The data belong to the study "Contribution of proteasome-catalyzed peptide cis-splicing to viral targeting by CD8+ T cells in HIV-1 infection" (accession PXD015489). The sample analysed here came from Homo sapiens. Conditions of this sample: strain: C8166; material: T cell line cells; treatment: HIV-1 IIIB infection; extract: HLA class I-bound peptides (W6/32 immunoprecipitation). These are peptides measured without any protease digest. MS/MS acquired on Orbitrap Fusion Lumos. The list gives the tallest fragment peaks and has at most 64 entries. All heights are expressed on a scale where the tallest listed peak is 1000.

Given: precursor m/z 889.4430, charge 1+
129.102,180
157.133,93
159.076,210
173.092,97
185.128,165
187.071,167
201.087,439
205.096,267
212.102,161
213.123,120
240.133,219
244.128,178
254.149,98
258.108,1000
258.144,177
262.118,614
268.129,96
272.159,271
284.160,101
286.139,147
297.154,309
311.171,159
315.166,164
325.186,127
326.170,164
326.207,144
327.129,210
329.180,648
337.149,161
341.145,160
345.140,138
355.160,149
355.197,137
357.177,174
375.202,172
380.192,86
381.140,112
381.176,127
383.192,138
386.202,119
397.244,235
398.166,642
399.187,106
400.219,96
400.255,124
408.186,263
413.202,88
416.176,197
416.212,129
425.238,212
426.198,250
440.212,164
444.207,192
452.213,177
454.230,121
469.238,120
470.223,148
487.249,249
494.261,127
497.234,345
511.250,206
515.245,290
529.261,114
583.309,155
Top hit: AEGVSALGW
Match confidence: 99%
Mods: none
Chemical formula: C40H60N10O13
Calculated monoisotopic mass: 888.4341 Da
Mass error: +1.8 ppm
Bond coverage: 7 of 8
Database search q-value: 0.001
Protein: Cullin-9 (CUL9, Q8IWT3)
Location: 1388-1396
Measured neutral mass: 888.436 Da
Order not shown by the fragments: A1-E2
Peak annotations: 205.096 y1 | 262.118 y2 | 375.202 y3 | 201.087 b2 | 258.108 b3 | 357.177 b4 | 444.207 b5 | 515.245 b6 | 426.198 b5-H2O | 497.234 b6-H2O | 173.092 a2 | 329.180 a4 | 416.212 a5 | 487.249 a6 | 240.133 int VSA-H2O | 244.128 int GVS | 254.149 int SAL-H2O | 258.144 int VSA | 268.129 int EGV-H2O | 272.159 int SAL | 286.139 int EGV | 315.166 int GVSA